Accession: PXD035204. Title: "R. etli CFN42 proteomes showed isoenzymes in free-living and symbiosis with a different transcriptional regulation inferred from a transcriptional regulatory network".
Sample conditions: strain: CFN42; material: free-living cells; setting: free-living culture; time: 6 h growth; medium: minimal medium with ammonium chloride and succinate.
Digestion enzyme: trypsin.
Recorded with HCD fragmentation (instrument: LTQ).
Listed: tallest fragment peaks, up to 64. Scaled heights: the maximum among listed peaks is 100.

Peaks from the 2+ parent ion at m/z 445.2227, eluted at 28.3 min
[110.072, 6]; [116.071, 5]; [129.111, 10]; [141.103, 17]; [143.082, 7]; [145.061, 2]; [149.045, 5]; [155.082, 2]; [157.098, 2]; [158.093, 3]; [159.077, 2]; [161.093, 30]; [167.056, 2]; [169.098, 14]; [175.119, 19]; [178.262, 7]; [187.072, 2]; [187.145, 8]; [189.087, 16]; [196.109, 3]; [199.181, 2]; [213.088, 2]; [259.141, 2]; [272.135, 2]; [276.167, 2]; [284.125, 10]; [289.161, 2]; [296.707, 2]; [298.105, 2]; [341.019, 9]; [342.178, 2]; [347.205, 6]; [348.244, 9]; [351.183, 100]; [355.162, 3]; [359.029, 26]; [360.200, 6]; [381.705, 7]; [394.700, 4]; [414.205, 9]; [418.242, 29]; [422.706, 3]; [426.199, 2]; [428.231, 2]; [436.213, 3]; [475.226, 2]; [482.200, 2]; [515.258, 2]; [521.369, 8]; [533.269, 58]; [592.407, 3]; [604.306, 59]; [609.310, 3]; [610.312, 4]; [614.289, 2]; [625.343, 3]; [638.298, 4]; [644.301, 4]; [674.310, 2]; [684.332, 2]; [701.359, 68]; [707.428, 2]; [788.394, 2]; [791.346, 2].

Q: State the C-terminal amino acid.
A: R, that is, arginine.

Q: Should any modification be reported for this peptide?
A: No.

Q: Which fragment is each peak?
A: 175.119 is y1+; 276.167 is y2+; 347.205 is y3+; 418.242 is y4+; 533.269 is y5+; 604.306 is y6+; 701.359 is y7+; 351.183 is y7++; 788.394 is y8+; 394.700 is y8++; 189.087 is b2+; 158.093 is y1-NH3+; 259.141 is y2-NH3+; 515.258 is y5-H2O+; 684.332 is y7-NH3+; 342.178 is y7-H2O++; 161.093 is a2+; 141.103 is int. PA-CO; 143.082 is int. AA; 159.077 is int. AD-CO; 169.098 is int. PA; 187.072 is int. AD; 284.125 is int. PAD; 355.162 is int. PADA; 426.199 is int. PADAA

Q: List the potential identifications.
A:
* TSPADAATR: confident

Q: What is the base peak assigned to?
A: At m/z 351.183: y7++, corresponding to the last 7 residues (PADAATR), charge 2+.